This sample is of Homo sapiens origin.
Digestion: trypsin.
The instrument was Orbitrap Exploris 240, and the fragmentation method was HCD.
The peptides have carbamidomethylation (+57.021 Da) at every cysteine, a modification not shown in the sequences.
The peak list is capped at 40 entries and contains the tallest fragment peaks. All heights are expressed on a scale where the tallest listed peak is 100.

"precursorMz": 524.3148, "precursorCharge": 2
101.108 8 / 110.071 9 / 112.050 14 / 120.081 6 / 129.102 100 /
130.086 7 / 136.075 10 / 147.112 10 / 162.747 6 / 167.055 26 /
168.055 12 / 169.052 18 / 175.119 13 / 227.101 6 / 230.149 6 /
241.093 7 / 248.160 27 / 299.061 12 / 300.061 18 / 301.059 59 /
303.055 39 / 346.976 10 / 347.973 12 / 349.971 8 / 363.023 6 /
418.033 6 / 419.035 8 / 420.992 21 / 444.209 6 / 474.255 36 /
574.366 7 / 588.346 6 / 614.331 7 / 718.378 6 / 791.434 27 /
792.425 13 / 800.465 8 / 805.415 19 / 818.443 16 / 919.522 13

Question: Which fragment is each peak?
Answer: y1 +K at 147.112; y2 +T at 248.160; y4 +PE at 474.255; y7 +GFL at 791.434; y8 +K at 919.522; b5 at 574.366; b7 +PE at 800.465; y1-H2O at 129.102; y1-NH3 at 130.086; y2-H2O at 230.149; a1 at 101.108; immonium F at 120.081

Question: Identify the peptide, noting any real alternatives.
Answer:
  KKGFLPETK (0.99)

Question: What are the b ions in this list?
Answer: b5 and b7.